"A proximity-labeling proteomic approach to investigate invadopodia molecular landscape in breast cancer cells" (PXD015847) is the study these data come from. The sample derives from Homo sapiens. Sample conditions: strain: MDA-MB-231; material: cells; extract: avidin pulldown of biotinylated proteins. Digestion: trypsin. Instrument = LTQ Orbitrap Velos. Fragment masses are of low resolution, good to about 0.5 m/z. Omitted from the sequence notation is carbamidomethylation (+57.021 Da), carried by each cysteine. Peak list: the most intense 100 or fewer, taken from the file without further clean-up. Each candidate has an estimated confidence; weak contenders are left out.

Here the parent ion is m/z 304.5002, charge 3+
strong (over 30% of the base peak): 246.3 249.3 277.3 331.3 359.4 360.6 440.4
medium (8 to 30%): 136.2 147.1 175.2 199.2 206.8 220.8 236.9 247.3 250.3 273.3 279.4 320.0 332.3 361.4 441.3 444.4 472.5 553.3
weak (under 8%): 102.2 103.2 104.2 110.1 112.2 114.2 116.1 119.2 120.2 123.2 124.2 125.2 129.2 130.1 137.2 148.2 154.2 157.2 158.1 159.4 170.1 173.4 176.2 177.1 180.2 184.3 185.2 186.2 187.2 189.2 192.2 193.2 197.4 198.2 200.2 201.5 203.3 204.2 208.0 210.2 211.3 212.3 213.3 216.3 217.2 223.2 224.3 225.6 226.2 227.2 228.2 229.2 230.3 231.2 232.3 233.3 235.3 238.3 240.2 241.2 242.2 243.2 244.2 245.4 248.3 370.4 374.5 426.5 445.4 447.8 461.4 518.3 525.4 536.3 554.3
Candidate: (carb)-MQHLIAR 60%
Precursor neutral mass: 910.479 Da
Matched peaks:
246.3  y2
359.4  y3
440.4  b3
277.3  b4(2+)
175.2  b1 or y1
472.5  y4
553.3  b4
441.3  b3 isotope
220.8  b3(2+)
147.1  a1
236.9  y4(2+)
110.1  imm(H)
554.3  b4 isotope
229.2  y2-NH3